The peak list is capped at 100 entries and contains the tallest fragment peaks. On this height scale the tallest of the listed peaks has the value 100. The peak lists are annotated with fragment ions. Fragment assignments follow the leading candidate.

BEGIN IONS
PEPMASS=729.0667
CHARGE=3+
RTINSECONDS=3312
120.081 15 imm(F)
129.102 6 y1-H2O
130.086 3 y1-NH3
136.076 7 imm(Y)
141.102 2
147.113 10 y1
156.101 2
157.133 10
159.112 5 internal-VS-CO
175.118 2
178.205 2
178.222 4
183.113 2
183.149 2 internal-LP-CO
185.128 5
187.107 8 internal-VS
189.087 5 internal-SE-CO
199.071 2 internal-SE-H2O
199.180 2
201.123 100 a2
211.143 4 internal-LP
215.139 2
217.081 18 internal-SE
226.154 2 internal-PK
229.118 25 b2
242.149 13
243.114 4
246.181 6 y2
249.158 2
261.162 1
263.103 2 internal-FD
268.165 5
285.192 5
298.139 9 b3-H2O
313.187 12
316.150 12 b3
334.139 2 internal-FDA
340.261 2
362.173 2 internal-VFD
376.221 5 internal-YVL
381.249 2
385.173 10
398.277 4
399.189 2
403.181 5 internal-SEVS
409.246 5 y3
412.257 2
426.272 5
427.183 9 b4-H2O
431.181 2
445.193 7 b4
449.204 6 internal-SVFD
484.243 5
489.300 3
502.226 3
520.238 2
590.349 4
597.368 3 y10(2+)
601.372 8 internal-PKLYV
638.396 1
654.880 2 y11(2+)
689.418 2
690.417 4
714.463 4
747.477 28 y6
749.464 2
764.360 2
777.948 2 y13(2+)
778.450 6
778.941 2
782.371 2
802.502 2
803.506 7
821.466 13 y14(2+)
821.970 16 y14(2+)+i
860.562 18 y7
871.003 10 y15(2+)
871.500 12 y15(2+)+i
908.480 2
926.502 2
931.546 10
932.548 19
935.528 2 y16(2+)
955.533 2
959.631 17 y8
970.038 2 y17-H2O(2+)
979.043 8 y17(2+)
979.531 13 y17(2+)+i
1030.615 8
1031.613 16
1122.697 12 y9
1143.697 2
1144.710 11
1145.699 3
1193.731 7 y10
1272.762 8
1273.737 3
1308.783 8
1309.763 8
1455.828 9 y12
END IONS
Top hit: DISEVSVFDAYVLPKLYVK
Confidence: 99%
Molecular formula: C104H161N21O30; Backbone bonds with an ion: 15 of 18; Neutral mass: 2184.178 Da

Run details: Recorded for this sample: run type: standard; material: synthetic tryptic peptide pool. Spectra were acquired by HCD fragmentation; the instrument was Orbitrap Fusion ETD. No biological sample was used; the peptides were synthesised.